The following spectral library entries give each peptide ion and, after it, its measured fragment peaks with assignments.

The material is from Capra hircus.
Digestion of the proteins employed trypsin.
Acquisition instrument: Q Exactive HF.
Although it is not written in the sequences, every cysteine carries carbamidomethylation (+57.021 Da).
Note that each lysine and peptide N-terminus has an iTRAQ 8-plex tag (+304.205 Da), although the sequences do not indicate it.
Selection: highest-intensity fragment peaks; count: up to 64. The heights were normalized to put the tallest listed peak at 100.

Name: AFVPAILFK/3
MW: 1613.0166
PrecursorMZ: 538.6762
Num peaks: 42
125.61 5
127.09 14
127.55 6
141.10 16
147.11 11
155.08 68
169.10 11
171.72 10
183.15 44
201.18 12
203.18 9
211.14 18
219.19 10
221.19 6
221.37 6
223.20 10
227.41 8
227.44 9
252.13 17
268.17 10 int(VPA)
284.44 6
305.21 18 intact tag
337.22 25
365.22 7
376.25 12 b1+
383.53 6
424.29 18
451.32 34 y1+
452.28 89
485.30 8
523.31 13 b2+
564.40 21
565.36 99
622.38 18 b3+
692.44 6
711.47 10 y3+
712.47 23
719.44 100 b4+
790.46 6 b5+
897.76 7
1158.60 7
1462.65 7
Certainty: good

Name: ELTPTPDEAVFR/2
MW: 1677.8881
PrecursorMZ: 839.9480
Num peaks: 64
102.05 5 imm E
139.09 7
141.09 10
145.10 7
147.11 19
157.10 5
158.09 9 y1-NH3+
159.11 10
163.11 5
171.11 8 int(AV)
175.12 34 y1+
186.00 5
190.10 7
199.11 6 int(TP)
201.09 7 int(EA)
201.18 25
203.18 29
205.19 9
219.19 9
221.19 11
227.42 7
304.22 7
305.16 15 y2-NH3+
305.21 10
314.13 6 int(TPD)
322.19 9 y2+
342.13 16 int(PDE)
406.26 17 a1+
411.20 6
413.17 24 int(PDEA)
433.26 7
434.25 100 b1+
484.25 7
492.29 26 y4+
512.24 15 int(PDEAV)
519.34 12 a2+
547.33 35 b2+
603.33 6 y5-H2O+
604.36 10
611.27 5
620.39 8 a3+
621.34 81 y5+
630.37 16 b3-H2O+
648.38 18 b3+
745.44 6 b4+
816.38 9 y7-NH3+
833.41 29 y7+
846.49 9 b5+
969.49 5
987.48 6
1013.51 7 y9-H2O+
1014.50 5 y9-NH3+
1031.52 67 y9+
1088.53 16
1132.56 18 y10+
1201.63 7
1245.64 39 y11+
1330.69 9
1356.68 14
1374.69 39
1375.68 11
1514.77 6
1530.76 7
1532.79 8
Certainty: firm

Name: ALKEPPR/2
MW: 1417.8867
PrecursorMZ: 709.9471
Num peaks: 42
112.09 10 imm R-NH3
125.59 6
144.63 7
147.11 16
159.10 7
171.04 6
171.15 8
171.30 8
175.12 30 y1+
201.18 29
203.18 24
205.19 15
216.68 7
219.19 7
221.19 12
227.42 19
255.14 8 y2-NH3+
305.21 7 intact tag
309.19 7
352.20 27 y3-NH3+
369.22 70 y3+
376.24 39 b1+
461.33 11
489.33 16 b2+
498.27 9 y4+
524.86 6
599.86 8
600.86 11
728.47 10
746.47 16
832.49 8
921.62 9 b3+
1043.65 21 y6+
1050.67 11 b4+
1097.65 11
1114.69 100
1115.68 19
1200.72 9
1270.74 12
1272.78 20
1276.80 18
1278.80 18
Certainty: good

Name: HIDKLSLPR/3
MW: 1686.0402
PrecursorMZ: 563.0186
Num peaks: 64
110.07 62 imm H
112.09 8 imm R-NH3
136.08 12
139.09 23
141.09 24
141.10 11
143.10 13
143.11 13
145.10 35
147.11 42
149.12 17
153.11 14
157.10 18
159.10 25
163.11 22
165.12 15
175.12 21 y1+
201.18 100
202.18 7
203.18 67
205.19 39
219.19 60
221.19 32
221.64 10 b1++
223.20 24
255.15 19 y2-NH3+
272.17 16 y2+
305.21 26 intact tag
335.69 8 b3++
374.23 26
392.24 41
414.28 12 a1+
442.27 26 b1+
451.32 21
472.29 14 y4+
477.33 10
487.31 15
505.33 31
508.34 26
535.35 8
566.85 7 y7++
585.37 13 y5+
618.41 21
621.42 23
623.39 11 y8++
670.38 8 b3+
675.42 10
691.92 32
692.41 11
693.43 8
713.46 14
734.50 12
803.53 10
820.54 12
821.54 77
905.54 8
907.55 9
965.63 10
979.64 12
983.64 13
1078.64 24
1132.69 8 y7+
1164.66 8
1382.83 8
Certainty: firm

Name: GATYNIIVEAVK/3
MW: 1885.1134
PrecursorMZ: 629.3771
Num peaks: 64
102.06 4 imm E
110.07 9
130.09 3
136.08 24 imm Y
139.09 4
141.09 6
141.10 3
145.10 5
147.11 13
149.12 6
159.10 4
185.17 5 int(IV-CO)
201.12 6 int(VE-CO)
201.18 15
203.18 15
205.19 9
213.16 4 int(IV)
219.19 13
221.19 14
223.20 5
227.10 4
227.42 3
229.12 11 int(VE)
233.13 3
278.11 8 int(YN)
300.16 5
305.21 8 intact tag
322.24 6
326.19 3
340.19 5
362.23 9 b1+
379.16 3 int(TYN)
405.27 8 a2+
406.22 6
433.27 15 b2+
450.31 3
451.31 44 y1+
462.76 14
488.31 5
516.30 18 b3-H2O+
519.35 3
520.30 3
522.35 3
533.35 11
534.32 24 b3+
550.38 16 y2+
588.27 3
621.42 13 y3+
636.40 3
646.39 4
669.39 4 a4+
679.37 3 b4-H2O+
697.38 19 b4+
732.45 4 y4-H2O+
750.46 10 y4+
783.43 5
810.43 4
811.42 100 b5+
826.98 6
849.53 8 y5+
896.51 9 a6+
923.51 3
924.50 39 b6+
1037.58 9 b7+
Certainty: firm